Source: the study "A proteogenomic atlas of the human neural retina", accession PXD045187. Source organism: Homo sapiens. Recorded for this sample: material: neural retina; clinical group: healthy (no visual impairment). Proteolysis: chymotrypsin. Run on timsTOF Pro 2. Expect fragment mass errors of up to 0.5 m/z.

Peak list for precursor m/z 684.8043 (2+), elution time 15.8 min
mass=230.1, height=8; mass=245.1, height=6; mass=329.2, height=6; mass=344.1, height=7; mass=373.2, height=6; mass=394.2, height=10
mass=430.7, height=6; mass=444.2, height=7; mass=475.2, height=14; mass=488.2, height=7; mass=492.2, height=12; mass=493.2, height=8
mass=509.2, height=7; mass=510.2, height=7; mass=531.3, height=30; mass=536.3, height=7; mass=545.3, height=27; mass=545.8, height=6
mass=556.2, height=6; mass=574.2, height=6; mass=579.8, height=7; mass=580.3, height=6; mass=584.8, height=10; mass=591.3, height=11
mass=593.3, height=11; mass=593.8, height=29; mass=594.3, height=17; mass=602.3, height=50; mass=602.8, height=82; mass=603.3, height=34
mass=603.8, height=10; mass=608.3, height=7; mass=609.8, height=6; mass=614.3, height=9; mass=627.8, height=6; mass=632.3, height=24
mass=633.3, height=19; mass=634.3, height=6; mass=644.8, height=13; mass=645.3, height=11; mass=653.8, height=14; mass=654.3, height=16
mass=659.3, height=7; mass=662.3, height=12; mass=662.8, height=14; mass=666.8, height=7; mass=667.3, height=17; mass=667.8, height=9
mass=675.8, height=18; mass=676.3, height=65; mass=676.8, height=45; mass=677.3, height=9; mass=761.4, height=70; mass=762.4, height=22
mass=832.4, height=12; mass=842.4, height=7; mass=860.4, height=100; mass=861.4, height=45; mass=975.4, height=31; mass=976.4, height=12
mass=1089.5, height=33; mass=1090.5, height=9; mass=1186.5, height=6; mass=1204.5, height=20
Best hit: SERSATEVDNNF
Confidence: 0.99
Other candidates: none close
Modifications: none; Formula: C55H85N17O24; Calculated mass: 1367.5953 Da; Precursor mass error: -0.9 ppm; Explained intensity: 49%; Bond coverage: 8 of 11; Protein: Pre-mRNA 3'-end-processing factor FIP1 (FIP1L1, Q6UN15); Position in protein: 342-353; Protein's organism: Homo sapiens; Neutral mass: 1367.594 Da
Marked peaks: 373.2 -> b3, 394.2 -> y3, 430.7 -> b8++, 488.2 -> b9++, 492.2 -> y4-NH3, 509.2 -> y4, 531.3 -> b5, 545.3 -> b10++, 591.3 -> y5-NH3, 602.3 -> b11++, 608.3 -> y5, 614.3 -> b6-H2O, 632.3 -> b6, 675.8 -> p-H2O++, 761.4 -> b7, 762.4 -> b7 isotope, 832.4 -> a8, 842.4 -> b8-H2O, 860.4 -> b8, 861.4 -> b8 isotope, 975.4 -> b9, 976.4 -> b9 isotope, 1089.5 -> b10, 1090.5 -> b10 isotope, 1186.5 -> b11-NH3